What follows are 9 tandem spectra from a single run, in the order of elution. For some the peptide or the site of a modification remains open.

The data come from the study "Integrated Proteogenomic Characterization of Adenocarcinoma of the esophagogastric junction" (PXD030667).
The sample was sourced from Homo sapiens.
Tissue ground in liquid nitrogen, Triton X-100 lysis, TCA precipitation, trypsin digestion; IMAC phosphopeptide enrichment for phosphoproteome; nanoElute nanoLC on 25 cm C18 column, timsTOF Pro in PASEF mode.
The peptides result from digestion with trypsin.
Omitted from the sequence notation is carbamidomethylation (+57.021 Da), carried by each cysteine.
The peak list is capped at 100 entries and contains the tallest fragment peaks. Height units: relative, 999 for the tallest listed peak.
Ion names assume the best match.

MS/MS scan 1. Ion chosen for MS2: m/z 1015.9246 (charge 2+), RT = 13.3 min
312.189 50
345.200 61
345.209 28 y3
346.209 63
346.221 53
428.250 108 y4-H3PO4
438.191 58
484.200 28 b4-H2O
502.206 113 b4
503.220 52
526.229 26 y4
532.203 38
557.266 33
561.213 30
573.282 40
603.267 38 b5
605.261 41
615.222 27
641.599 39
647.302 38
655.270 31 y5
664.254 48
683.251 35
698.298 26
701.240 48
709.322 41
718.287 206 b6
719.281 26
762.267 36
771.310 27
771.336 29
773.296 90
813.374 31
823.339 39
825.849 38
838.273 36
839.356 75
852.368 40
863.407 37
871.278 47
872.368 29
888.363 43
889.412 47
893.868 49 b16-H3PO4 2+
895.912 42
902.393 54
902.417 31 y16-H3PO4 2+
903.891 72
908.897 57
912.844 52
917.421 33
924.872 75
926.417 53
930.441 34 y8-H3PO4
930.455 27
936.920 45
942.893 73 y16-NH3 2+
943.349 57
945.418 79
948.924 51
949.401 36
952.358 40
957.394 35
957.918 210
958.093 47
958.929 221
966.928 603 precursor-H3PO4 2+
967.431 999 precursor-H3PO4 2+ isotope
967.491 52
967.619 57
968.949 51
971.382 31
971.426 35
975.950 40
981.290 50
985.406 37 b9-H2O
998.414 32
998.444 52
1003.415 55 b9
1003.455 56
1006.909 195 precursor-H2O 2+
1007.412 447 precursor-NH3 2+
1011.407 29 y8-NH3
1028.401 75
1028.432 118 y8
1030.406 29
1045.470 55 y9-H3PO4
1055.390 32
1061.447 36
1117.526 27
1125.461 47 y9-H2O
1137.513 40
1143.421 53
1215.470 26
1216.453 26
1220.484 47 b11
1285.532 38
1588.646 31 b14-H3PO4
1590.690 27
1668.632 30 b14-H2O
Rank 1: EKEDTDVADGCRET[+79.9663]PTK
Posterior probability: 90%
Alternatives: EKEDTDVADGCRETPT[+79.9663]K (prob. 10%)
Localization is not certain.

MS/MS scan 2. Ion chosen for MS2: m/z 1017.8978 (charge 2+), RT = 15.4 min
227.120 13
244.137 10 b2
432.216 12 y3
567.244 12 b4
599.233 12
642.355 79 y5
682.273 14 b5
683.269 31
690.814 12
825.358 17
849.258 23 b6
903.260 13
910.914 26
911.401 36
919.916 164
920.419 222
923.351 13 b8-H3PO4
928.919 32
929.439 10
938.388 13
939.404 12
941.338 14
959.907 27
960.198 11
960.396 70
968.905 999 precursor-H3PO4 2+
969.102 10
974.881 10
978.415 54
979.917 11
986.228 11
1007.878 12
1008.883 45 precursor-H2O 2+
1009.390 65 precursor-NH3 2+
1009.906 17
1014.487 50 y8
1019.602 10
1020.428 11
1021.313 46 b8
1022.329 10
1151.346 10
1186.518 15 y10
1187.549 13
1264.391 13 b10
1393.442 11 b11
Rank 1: SRS[+79.9663]RDS[+79.9663]GDENEPIQER
Posterior probability: 75%
Alternatives: S[+79.9663]RSRDS[+79.9663]GDENEPIQER (prob. 20%)
Localization is not certain.

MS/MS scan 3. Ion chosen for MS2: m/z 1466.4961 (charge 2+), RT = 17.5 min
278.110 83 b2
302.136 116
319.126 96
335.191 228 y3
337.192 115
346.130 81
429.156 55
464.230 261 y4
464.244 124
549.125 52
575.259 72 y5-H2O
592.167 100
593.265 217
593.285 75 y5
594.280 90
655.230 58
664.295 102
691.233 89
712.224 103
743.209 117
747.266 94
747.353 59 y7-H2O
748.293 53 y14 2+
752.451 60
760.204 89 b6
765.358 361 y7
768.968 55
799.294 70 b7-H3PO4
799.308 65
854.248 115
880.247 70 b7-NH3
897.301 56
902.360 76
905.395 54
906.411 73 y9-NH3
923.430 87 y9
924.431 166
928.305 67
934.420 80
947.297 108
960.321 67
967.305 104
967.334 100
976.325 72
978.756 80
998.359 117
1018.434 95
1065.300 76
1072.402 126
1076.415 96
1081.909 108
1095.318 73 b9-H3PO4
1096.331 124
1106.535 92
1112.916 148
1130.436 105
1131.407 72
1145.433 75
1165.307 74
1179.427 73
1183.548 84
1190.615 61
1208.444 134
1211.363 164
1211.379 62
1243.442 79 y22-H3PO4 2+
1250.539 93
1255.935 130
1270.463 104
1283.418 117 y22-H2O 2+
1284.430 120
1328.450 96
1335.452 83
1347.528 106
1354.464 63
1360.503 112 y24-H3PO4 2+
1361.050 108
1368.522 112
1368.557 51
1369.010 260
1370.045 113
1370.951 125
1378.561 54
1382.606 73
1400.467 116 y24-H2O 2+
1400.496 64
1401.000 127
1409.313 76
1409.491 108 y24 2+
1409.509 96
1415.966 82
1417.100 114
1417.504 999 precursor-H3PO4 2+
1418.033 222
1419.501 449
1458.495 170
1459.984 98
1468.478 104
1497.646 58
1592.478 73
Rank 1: NYAES[+79.9663]DHS[+79.9663]EDEDNDNNSATAEESTK
Posterior probability: 85%
Alternatives: another sequence or form (prob. 15%)

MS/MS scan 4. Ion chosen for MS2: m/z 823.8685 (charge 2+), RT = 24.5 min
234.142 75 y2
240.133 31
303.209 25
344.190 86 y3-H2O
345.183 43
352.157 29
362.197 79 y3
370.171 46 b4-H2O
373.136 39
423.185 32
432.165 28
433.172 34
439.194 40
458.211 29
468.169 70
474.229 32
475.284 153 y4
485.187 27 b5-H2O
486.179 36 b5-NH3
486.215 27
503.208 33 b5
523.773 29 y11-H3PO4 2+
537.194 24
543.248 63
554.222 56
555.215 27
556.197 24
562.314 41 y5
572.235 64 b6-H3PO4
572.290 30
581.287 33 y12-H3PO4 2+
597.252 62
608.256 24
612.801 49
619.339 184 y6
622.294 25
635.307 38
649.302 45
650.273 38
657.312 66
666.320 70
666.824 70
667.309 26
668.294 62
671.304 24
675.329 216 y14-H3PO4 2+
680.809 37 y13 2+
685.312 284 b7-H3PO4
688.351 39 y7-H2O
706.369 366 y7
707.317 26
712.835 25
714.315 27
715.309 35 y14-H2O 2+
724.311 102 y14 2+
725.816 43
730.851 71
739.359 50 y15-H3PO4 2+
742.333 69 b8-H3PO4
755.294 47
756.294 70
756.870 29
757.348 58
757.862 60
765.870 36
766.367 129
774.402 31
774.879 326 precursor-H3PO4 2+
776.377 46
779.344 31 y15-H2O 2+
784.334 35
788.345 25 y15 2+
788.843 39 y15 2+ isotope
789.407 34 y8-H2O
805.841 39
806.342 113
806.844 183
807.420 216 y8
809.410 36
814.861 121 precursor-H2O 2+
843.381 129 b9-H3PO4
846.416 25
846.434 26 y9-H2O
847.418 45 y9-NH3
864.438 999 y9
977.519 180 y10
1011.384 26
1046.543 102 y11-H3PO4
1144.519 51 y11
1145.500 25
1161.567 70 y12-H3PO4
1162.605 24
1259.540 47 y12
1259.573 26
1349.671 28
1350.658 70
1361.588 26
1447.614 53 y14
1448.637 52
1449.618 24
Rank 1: AQSTDS[+79.9663]LGTSGSLQSK
Posterior probability: 99%

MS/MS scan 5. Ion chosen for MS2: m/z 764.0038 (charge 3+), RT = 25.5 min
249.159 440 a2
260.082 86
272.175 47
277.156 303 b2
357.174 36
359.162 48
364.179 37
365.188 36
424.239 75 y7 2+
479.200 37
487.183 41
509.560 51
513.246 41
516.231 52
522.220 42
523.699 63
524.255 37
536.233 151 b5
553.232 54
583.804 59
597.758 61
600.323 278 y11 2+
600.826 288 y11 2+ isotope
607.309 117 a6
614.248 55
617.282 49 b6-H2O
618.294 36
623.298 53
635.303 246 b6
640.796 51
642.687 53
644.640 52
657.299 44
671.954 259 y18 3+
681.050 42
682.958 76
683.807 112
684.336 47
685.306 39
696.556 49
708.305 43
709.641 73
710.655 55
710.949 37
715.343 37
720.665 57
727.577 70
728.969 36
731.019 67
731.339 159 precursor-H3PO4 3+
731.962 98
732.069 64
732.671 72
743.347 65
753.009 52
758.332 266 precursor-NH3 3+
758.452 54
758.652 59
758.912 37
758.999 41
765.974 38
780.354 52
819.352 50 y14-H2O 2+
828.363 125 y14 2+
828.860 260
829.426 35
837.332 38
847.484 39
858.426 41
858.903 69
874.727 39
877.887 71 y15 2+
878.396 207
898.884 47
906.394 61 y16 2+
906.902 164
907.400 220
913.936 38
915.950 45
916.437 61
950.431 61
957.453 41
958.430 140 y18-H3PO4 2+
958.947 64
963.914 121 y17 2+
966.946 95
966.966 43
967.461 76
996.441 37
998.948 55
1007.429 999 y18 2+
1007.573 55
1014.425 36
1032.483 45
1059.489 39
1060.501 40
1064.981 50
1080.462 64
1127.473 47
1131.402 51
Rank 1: YISDGVECS[+79.9663]PPASPARPNHR
Posterior probability: 85%
Alternatives: another sequence or form (prob. 15%)

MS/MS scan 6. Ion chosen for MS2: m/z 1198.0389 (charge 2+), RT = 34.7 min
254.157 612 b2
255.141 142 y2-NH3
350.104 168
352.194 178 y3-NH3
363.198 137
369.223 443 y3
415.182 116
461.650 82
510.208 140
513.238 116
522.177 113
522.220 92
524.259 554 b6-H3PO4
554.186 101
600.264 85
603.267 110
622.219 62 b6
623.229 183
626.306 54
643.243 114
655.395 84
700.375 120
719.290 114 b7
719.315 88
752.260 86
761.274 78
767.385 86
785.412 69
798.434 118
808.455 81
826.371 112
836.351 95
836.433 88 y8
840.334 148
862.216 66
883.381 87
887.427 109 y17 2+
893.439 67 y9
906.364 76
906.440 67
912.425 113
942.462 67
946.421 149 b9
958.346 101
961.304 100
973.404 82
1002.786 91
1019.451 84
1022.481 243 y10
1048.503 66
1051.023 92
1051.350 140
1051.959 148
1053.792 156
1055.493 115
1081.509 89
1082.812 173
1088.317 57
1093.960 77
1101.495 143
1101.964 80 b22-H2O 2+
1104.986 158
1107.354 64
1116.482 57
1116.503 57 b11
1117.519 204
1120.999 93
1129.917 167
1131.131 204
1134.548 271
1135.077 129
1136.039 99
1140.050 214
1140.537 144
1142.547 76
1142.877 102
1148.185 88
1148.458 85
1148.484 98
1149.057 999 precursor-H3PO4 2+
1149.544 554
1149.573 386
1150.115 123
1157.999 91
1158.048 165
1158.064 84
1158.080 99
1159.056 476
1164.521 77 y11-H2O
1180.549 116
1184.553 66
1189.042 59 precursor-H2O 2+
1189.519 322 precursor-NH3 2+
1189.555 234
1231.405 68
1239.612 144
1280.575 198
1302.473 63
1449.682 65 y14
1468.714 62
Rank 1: RPGGSS[+79.9663]PLNAVPCEGPPGSEPPR
Posterior probability: 80%
Alternatives: RPGGS[+79.9663]SPLNAVPCEGPPGSEPPR (prob. 10%)
Localization is not certain.

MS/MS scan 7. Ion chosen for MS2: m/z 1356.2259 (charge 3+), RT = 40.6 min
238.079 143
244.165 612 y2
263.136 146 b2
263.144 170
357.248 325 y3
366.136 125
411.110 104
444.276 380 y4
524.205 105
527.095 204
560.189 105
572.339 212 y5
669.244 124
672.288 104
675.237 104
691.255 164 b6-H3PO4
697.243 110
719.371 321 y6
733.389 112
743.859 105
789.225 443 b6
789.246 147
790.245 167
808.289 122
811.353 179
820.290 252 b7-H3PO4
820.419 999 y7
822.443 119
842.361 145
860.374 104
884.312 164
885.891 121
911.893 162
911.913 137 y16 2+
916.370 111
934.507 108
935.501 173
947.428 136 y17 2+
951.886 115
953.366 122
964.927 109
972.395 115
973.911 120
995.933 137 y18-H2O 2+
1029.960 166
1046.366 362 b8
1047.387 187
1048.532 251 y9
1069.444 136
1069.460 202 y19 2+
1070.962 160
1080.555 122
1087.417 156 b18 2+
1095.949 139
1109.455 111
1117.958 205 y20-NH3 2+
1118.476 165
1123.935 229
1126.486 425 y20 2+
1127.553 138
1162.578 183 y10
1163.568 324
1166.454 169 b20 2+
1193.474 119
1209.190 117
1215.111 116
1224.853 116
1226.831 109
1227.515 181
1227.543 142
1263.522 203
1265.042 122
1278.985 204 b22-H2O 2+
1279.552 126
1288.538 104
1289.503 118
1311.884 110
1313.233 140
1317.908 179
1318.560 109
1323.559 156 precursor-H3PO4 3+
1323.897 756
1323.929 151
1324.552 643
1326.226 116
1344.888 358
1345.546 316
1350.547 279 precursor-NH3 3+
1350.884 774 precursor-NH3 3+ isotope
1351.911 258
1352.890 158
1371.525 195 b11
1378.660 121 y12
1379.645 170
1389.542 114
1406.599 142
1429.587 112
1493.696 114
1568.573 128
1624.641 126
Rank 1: YVES[+79.9663]DDEKPLDDETVNEDASNENSENDITM[+15.9949]QSLPK
Posterior probability: 98%

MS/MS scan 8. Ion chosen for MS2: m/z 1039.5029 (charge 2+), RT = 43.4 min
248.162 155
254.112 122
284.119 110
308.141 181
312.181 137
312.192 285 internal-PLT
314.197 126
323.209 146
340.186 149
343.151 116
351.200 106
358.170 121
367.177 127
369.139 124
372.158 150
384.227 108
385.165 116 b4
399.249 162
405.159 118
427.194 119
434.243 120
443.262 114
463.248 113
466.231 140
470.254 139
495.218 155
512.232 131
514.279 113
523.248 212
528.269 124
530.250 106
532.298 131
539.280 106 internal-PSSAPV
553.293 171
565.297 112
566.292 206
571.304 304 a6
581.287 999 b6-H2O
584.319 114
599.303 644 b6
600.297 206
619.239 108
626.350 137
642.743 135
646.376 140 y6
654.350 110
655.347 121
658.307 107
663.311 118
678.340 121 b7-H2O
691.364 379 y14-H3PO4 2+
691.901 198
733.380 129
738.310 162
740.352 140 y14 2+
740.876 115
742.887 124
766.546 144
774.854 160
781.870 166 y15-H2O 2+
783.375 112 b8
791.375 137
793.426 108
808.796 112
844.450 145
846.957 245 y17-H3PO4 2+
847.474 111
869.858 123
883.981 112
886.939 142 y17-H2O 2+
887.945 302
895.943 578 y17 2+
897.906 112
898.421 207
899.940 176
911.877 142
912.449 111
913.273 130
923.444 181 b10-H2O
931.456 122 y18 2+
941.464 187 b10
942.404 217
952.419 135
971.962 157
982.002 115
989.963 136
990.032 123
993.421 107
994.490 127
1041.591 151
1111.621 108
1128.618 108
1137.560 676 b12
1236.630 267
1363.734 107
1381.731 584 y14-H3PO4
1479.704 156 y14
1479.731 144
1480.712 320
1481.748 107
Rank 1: ESAPLTPSSAPVS[+79.9663]QESLAVK
Posterior probability: 55%
Alternatives: ESAPLTPSSAPVSQES[+79.9663]LAVK (prob. 20%); ESAPLTPSS[+79.9663]APVSQESLAVK (prob. 10%); another sequence or form (prob. 15%)
Localization is not certain.

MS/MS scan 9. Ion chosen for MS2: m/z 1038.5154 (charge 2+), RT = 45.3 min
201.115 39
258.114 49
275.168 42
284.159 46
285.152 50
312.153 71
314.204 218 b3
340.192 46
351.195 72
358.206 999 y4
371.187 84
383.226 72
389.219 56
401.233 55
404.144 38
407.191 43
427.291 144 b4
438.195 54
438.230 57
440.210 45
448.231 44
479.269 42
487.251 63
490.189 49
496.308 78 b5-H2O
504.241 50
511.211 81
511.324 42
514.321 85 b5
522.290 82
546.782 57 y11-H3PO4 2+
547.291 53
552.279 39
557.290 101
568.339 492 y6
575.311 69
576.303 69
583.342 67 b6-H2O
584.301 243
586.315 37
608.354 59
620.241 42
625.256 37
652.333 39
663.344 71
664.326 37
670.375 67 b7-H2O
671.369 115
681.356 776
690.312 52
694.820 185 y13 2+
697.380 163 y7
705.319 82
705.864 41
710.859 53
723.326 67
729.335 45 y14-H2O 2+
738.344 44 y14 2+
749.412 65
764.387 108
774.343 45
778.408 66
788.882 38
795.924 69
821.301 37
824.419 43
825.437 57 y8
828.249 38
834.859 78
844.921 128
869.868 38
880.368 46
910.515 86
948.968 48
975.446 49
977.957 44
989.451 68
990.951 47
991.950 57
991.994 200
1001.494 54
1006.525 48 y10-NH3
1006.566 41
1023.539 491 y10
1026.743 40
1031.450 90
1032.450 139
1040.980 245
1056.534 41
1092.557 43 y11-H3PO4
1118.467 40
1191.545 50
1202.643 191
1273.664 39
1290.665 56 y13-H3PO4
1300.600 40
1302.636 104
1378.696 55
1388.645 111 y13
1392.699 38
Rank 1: TLVLSSSPTS[+79.9663]PTQEPLPGGK
Posterior probability: 98%